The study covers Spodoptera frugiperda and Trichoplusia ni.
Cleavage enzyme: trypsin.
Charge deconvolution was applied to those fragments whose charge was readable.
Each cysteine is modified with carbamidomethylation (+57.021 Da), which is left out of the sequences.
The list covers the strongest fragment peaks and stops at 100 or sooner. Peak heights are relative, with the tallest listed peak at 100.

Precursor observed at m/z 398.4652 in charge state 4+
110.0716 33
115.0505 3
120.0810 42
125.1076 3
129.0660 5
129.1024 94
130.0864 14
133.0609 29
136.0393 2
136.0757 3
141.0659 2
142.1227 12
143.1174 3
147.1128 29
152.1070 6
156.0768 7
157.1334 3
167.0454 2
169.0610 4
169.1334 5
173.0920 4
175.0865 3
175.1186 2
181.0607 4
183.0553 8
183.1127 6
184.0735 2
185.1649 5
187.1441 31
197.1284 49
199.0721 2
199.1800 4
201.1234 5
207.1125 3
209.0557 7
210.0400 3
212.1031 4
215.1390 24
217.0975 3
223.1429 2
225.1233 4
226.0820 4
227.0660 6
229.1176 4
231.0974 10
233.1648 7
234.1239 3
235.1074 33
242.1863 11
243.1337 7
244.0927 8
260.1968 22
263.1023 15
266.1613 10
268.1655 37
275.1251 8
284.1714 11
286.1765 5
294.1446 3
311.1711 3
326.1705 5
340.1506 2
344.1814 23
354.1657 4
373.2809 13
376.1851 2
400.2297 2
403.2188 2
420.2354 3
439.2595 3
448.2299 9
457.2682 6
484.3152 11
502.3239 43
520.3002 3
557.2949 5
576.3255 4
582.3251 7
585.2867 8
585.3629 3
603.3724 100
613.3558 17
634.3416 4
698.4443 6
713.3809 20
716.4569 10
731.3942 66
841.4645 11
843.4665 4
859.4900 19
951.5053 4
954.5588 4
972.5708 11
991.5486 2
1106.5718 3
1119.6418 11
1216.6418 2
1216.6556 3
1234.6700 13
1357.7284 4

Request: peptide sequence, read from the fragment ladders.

Taking the precursor at m/z 398.4652 with its charge of 4+, we get a neutral mass of 1589.832 Da.

y ladder as read from the C-terminus, with water plus a proton (19.018) as the base:
y1 147.1128: +128.0950 = K
y2 284.1714: +137.0586 = H
y4 520.3002: +236.1288 = a mass that would fit H + V
y5 634.3416: +114.0414 = N
y6 731.3942: +97.0526 = P
y7 859.4900: +128.0958 = K
y8 972.5708: +113.0808 = L/I
y9 1119.6418: +147.0710 = F
y10 1234.6700: +115.0282 = D
MH+ - last y ion: 356.17 = an unassigned stretch

Reading, N- to C-terminus: [356.17]DFLKPN[236.1288]HK (unresolved stretches are given as masses). Leu and Ile weigh the same, so both are written L.

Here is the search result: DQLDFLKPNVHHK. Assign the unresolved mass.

356.17: DQL, 356.170 by calculation
236.1288: VH, 236.127 by calculation
The whole peptide comes to 1589.831 Da, against 1589.832 measured.

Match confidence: confident
Peak identities: y1 147.1128, y2 284.1714, y4 520.3002, y5 634.3416, y6 731.3942, y7 859.4900, y8 972.5708, y9 1119.6418, y10 1234.6700, b2 244.0927, y1-18 129.1024, y1-17 130.0864, y2-18 266.1613, y3-18 403.2188, y10-18 1216.6556, b2-18 226.0820, b2-17 227.0660, b3-17 340.1506, internal PNV 311.1711, internal LDF 376.1851, internal PNVH 448.2299, internal PNVHH 585.2867, imm H 110.0716, imm F 120.0810